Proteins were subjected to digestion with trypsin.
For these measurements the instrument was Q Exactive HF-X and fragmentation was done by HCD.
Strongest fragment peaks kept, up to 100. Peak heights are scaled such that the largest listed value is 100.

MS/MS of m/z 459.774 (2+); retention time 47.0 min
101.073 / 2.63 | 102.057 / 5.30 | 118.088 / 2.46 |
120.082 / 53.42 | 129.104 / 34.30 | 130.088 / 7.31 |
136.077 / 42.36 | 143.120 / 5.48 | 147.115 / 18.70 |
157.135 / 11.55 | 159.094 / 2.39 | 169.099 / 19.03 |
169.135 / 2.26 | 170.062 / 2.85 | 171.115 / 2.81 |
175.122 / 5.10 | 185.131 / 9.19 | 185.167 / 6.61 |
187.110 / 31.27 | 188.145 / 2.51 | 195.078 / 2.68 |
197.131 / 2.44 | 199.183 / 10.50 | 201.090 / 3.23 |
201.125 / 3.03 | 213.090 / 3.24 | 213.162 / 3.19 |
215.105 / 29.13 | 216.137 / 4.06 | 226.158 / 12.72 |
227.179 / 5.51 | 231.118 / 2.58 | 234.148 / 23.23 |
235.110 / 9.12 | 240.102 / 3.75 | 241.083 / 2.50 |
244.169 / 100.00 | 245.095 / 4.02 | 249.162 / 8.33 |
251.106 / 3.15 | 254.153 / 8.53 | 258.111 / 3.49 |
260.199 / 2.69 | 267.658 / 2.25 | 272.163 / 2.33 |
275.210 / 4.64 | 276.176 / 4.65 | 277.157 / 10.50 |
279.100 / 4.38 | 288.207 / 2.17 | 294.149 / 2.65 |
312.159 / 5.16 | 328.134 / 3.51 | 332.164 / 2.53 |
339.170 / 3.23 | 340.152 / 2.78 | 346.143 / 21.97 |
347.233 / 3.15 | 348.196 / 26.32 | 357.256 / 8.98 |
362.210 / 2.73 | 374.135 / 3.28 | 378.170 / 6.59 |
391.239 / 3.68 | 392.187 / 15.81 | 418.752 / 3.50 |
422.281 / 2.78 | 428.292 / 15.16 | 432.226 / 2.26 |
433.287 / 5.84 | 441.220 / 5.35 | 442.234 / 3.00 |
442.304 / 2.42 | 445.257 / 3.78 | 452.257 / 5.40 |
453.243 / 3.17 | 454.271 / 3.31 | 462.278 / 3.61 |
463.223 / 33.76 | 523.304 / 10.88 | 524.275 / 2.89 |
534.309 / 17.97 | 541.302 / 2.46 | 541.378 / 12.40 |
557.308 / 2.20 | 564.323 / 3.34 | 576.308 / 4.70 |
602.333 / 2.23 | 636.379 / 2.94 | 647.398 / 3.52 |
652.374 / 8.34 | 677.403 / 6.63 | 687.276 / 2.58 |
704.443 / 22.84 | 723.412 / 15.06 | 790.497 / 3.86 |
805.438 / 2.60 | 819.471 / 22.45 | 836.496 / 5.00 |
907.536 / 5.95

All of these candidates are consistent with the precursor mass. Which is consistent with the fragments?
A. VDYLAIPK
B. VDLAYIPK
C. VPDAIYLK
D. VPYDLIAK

Answer: A (VDYLAIPK). Matches (b and y ions) = 9 for A, 6 for B, 5 for C and 3 for D.

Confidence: 99%
Ion assignments: 129.104 y1-H2O, 130.088 y1-NH3, 136.077 imm Y, 147.115 y1, 187.110 a2, 215.105 b2, 226.158 y2-H2O, 244.169 y2, 348.196 YLA internal, 357.256 y3, 378.170 b3, 392.187 DYL internal, 428.292 y4, 463.223 DYLA internal, 541.378 y5, 704.443 y6, 819.471 y7
Another precursor seems to contribute: QEVIALAETFKK, charge 3, m/z 459.60; its peaks: 258.111 b2, 275.210 y2, 422.281 y3, 541.302 b5, 652.374 y5, 723.412 y6, 836.496 y7, 907.536 y8